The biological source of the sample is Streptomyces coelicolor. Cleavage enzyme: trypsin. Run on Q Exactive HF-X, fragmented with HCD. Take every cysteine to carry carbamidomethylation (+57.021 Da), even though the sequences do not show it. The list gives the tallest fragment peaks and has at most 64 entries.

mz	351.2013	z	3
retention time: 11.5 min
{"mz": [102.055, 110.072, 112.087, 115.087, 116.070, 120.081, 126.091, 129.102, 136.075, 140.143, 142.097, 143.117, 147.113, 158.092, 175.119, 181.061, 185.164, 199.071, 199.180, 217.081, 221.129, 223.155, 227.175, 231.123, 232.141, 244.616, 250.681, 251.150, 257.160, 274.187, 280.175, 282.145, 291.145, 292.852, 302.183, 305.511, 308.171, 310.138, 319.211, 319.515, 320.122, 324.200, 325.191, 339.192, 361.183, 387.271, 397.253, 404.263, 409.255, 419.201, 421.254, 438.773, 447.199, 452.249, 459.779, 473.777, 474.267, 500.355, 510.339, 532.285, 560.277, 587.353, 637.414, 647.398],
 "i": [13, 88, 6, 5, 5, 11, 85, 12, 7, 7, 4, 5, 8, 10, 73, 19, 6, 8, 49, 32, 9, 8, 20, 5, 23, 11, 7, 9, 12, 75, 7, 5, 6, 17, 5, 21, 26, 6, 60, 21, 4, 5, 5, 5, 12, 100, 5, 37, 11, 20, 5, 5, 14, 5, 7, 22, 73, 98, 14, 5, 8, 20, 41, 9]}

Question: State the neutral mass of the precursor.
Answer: 1050.582 Da, found by subtracting 1.00728 from the m/z and multiplying the difference by 3.

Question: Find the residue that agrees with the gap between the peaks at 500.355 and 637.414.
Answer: The residue mass of histidine (H) is 137.059, which matches the gap of 137.059.

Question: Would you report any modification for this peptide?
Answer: Yes, this peptide has acetylation on K3.

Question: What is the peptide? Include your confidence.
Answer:
#1 DEK(ac)HLLVR, almost certain

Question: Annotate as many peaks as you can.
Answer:
mz,ion
102.055,imm(E)
110.072,imm(H)
112.087,imm(R-NH3)
126.091,imm(K(ac)-NH3)
143.117,imm(K(ac))
158.092,y1-NH3
175.119,y1
199.180,int. LL-CO
217.081,a2
223.155,int. HL-CO
227.175,int. LL
250.681,y4(2+)
251.150,int. HL
257.160,y2-NH3
274.187,y2
280.175,int. K(ac)H-CO
308.171,int. K(ac)H
319.211,y5(2+)
387.271,y3
404.263,y6(2+)
421.254,int. K(ac)HL
459.779,y7-H2O(2+)
500.355,y4
637.414,y5

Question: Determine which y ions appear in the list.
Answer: y1, y2, y3, y4, y5 and y6.

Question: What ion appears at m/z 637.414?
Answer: The ion y5 accounts for m/z 637.414: the last 5 residues (HLLVR), charge 1+.

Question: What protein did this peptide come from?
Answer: Homoserine kinase (thrB, Q9ADB2), residues 63 to 70.